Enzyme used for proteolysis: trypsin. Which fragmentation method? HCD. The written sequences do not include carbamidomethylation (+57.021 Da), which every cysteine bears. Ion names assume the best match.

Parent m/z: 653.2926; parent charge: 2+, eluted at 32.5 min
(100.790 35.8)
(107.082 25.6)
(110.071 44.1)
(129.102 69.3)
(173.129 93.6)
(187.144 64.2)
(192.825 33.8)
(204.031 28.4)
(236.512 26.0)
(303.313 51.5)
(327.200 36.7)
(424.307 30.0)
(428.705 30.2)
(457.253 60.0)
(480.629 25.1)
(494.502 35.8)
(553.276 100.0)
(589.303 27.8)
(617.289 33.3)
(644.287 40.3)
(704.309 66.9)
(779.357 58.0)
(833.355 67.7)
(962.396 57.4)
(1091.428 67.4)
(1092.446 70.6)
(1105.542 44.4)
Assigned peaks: 457.253 is y4, 617.289 is y5 +C, 704.309 is y6 +S, 833.355 is y7 +E, 962.396 is y8 +E, 1091.428 is y9 +E, 187.144 is a2, 644.287 is p-H2O^2+
Likeliest peptide: LTEEESCPQGR
Certainty: confident, 99%
Lower-ranked matches: none close
Molecular formula: C51H84N16O22S
Monoisotopic mass: 1304.5667 Da
Error: +3.0 ppm
Intensity explained: 35%
Bonds covered: 6 of 10
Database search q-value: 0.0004
Observed mass: 1304.571 Da
Stretches of unproven order: L1-T2, P8-R11